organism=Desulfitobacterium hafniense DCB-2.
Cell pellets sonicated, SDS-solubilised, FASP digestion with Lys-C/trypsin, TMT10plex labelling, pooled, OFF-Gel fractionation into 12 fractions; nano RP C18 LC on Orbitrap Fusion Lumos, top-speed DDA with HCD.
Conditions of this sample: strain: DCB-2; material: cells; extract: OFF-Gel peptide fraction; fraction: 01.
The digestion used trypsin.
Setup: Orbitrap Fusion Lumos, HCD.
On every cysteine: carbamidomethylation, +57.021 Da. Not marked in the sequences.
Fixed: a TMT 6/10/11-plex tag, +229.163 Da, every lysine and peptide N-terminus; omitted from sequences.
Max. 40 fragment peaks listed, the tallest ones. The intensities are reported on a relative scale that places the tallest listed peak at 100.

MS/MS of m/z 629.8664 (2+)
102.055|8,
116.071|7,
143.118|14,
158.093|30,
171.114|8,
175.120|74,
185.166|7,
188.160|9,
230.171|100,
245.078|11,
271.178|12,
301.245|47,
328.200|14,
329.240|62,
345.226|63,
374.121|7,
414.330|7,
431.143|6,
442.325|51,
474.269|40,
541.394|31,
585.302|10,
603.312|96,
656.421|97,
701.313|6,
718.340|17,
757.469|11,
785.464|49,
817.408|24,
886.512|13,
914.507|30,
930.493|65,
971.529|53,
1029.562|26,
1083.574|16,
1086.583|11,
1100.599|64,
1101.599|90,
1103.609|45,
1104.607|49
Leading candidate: VLVDEEGLR
How sure: 99%
Modified residues: only the fixed ones
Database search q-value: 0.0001
Source protein: Arginine--tRNA ligase (argS, B8FZ89)
Position in protein: 524-532
Order not shown by the fragments: none
What each peak is: E immonium = 102.055 | int(GL-CO) = 143.118 | y1-NH3 = 158.093 | int(GL) = 171.114 | y1 = 175.120 | cleaved tag = 230.171 | int(DE) = 245.078 | y2-NH3 = 271.178 | a1 = 301.245 | y3-NH3 = 328.200 | b1 = 329.240 | y3 = 345.226 | int(DEE) = 374.121 | a2 = 414.330 | int(DEEG) = 431.143 | b2 = 442.325 | y4 = 474.269 | b3 = 541.394 | y5-H2O = 585.302 | y5 = 603.312 | b4 = 656.421 | y6-NH3 = 701.313 | y6 = 718.340 | a5 = 757.469 | b5 = 785.464 | y7 = 817.408 | a6 = 886.512 | b6 = 914.507 | y8 = 930.493 | b7 = 971.529